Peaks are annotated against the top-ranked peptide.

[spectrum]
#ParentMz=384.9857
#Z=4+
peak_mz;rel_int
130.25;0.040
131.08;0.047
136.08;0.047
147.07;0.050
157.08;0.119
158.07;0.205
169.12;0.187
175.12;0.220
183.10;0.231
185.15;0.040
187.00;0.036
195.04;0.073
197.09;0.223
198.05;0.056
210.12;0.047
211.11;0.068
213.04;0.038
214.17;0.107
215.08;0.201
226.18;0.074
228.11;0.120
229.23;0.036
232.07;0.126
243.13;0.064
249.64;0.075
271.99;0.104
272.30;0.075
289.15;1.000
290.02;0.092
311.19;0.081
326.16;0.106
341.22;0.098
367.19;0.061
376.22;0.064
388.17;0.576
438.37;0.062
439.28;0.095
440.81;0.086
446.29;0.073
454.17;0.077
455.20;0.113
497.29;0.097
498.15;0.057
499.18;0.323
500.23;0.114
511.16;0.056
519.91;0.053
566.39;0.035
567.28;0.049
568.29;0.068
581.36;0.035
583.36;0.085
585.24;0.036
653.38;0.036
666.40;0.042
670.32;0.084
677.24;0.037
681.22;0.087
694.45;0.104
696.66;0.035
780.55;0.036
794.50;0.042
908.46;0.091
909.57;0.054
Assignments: [(175.12, "y1 +R"), (232.07, "y2 +G"), (289.15, "y3 +G"), (388.17, "y4 +V"), (228.11, "b2 +KV"), (341.22, "b3 +L"), (455.20, "b4 +N"), (583.36, "b5 +K"), (908.46, "b8 +PVE"), (653.38, "b12²⁺"), (157.08, "y1-H2O"), (158.07, "y1-NH3"), (214.17, "y2-H2O"), (215.08, "y2-NH3"), (271.99, "y3-NH3"), (499.18, "y5-NH3"), (210.12, "b2-H2O"), (211.11, "b2-NH3"), (500.23, "y5-NH3 isotope"), (909.57, "b8 isotope")]
Candidates, best first:
- KVLNKPVEIQVGGR - firm
Monoisotopic mass: 1535.9148 Da; Share of listed intensity explained: 55%; Bonds covered: 9 of 13; Observed mass: 1535.914 Da; Stretches of unproven order: K1-V2, P6-E8, I9-Q10

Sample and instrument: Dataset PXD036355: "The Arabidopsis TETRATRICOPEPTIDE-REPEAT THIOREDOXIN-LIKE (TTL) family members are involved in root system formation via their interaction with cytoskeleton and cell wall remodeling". Source organism: Arabidopsis thaliana. Experimental condition: material: seedlings (2-week-old); extract: anti-GFP immunoprecipitate. Enzyme used for proteolysis: trypsin. Spectra were acquired on Orbitrap Fusion. Fragment tolerance: 0.5 m/z.